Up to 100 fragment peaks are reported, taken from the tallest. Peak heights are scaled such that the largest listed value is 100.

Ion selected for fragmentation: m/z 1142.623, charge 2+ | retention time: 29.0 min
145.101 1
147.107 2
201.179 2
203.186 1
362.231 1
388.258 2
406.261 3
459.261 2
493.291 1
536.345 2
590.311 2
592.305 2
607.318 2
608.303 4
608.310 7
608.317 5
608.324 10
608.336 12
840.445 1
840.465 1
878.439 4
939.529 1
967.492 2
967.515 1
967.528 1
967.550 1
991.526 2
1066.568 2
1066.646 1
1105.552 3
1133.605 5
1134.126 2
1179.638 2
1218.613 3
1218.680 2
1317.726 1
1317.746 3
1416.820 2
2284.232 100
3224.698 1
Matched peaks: b1 at 406.261, b2 at 493.291, b3-H2O at 590.311, y5 at 592.305, b3 at 608.317, y8 at 878.439, b6 at 967.515, y9 at 991.526, b7 at 1066.568, y10 at 1105.552, prec-H2O 2+ at 1133.605, b8 at 1179.638, y12 at 1317.726
Candidates:
#1 (+304.21)-TSDPYVVLNLGTQTSQTR - high, 99%
Intensity explained: 16%
Neutral mass: 2283.231 Da

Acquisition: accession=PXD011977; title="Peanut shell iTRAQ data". This one is from Arachis hypogaea. Experimental condition: run type: fraction series; material: shell; extract: high-pH reversed-phase peptide fraction; itraq channels: mixed treatment conditions. Protein cleavage by trypsin. Spectra from TripleTOF 5600.